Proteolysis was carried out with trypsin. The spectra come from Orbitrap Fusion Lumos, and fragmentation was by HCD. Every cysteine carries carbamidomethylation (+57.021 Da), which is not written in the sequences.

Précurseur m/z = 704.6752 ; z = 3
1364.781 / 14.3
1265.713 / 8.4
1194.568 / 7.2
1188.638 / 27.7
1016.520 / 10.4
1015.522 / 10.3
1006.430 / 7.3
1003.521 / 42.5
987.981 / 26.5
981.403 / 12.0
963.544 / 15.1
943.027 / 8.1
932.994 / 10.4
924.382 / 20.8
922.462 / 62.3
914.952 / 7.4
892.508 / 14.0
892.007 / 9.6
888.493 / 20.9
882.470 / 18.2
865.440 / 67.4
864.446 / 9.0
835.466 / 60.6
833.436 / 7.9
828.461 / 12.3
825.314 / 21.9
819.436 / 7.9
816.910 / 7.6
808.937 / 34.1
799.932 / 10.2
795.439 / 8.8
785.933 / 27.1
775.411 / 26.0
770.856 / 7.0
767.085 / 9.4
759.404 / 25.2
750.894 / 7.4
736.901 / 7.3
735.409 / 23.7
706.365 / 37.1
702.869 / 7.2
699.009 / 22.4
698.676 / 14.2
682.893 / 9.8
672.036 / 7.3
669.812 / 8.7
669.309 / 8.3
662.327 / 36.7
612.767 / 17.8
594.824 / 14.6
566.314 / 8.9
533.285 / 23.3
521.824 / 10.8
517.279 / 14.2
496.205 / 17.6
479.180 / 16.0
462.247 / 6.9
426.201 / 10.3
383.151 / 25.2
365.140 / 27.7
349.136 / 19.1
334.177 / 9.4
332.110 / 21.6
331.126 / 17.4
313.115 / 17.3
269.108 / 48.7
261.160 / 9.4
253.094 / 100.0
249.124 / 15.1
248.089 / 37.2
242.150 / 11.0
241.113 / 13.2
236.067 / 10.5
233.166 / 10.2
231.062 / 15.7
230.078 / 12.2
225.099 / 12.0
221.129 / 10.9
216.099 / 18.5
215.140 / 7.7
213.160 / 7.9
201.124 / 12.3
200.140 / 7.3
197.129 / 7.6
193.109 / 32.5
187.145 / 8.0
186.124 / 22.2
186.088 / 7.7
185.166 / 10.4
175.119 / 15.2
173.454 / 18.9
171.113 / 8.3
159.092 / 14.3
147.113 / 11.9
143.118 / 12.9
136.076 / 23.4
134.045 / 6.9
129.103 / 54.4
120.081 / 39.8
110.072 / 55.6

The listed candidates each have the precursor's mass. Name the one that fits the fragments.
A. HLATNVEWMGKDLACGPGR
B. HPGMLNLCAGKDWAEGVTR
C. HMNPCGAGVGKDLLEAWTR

(C)
b and y ions that find a matching peak: 2 for A, 2 for B and 22 for C.

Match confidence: firm
What each peak is:
mz,ion
175.119,y1
462.247,y3
533.285,y4
662.327,y5
775.411,y6
888.493,y7
1003.521,y8
566.314,y9^2
1188.638,y10
594.824,y10^2
736.901,y14^2
816.910,y15^2
865.440,y16^2
922.462,y17^2
987.981,y18^2
269.108,b2
383.151,b3
825.314,b8
924.382,b9
981.403,b10
612.767,b12^2
669.309,b13^2
365.140,b3-H2O
241.113,a2
698.676,parent-H2O^3
186.088,int GAG
110.072,imm H
159.092,imm W
669.812,b13^2 iso1
699.009,parent-H2O^3 iso1
Another precursor seems to contribute: DHPIKIDVKDDQLVFTND (3+), giving y1 134.045, y2 248.089, b2 253.094, y3 349.136, y4 496.205, b7 819.436, y10 1194.568